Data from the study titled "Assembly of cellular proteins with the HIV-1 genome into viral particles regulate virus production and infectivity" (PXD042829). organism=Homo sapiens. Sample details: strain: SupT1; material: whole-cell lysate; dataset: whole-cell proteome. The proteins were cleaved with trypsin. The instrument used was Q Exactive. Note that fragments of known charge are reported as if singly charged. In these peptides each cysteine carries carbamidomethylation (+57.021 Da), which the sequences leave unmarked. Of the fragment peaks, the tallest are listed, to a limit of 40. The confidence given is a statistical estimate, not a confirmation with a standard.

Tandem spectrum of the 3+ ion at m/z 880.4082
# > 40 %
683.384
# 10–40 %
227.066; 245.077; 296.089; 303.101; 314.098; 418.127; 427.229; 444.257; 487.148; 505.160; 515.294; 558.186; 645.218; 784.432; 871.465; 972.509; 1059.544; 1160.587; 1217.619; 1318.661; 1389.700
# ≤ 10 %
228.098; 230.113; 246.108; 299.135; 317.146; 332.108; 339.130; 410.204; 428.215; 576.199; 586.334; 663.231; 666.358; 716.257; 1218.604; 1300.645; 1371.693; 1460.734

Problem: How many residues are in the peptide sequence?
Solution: Peptide length = 28 residues.

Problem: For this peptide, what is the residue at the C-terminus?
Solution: R, that is, arginine.

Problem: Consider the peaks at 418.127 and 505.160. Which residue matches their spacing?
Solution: The difference is 87.033, which corresponds to serine (S), residue mass 87.032.

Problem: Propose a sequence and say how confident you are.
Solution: [+42.0106]-MEDSASASLSSAAATGTSTSTPAAPTAR (near certain)

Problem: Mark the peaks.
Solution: y(7) 683.38, b(4)-18 487.15, y(9) 871.47, y(4) 444.26, internal EDS-18 314.10, b(5)-18 558.19, y(14) 1318.66, y(11) 1059.54, internal ED 245.08, y(15) 1389.70, y(13) 1217.62, y(10) 972.51, b(3) 418.13, y(8) 784.43, b(4) 505.16, b(2) 303.10, y(12) 1160.59, internal ED-18 227.07, y(5) 515.29, b(6)-18 645.22, y(4)-17 427.23, y(16) 1460.73, b(5) 576.20, internal SAS-18 228.10, internal SAS 246.11, y(14)-18 1300.65, y(15)-18 1371.69, b(7)-18 716.26, internal ASA 230.11, y(7)-17 666.36, internal SASA 317.15, internal EDS 332.11, y(6) 586.33, b(6) 663.23

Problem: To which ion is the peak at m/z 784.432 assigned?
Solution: The peak at m/z 784.432 is y(8): the last 8 residues (TPAAPTAR), charge 1+.

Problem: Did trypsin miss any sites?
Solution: No missed sites.

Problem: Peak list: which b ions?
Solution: b2, b3, b4, b5 and b6.